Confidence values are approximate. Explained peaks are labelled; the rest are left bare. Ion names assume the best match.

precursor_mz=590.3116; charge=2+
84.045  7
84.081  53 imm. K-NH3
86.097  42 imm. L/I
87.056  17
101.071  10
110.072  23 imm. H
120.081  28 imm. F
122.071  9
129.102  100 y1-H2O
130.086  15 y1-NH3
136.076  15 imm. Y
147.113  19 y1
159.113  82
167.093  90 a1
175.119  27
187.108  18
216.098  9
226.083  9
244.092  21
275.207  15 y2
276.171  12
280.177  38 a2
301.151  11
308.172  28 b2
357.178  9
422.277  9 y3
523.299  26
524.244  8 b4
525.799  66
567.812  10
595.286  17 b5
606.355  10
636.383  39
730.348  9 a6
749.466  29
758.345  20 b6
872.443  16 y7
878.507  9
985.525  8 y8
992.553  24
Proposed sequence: H[Carbamidomethyl]LTDAYFKK [0.55]; or [Carbamidomethyl]-HLTDAYFKK [0.30]
The fragments leave the site open.
Protein: Large ribosomal subunit protein eL6 (RPL6, Q02878); Location: 211-219; Organism: Homo sapiens

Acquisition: Species sampled: Homo sapiens. Peptides were produced with trypsin as the protease. Fragmentation: HCD; instrument: Q Exactive HF.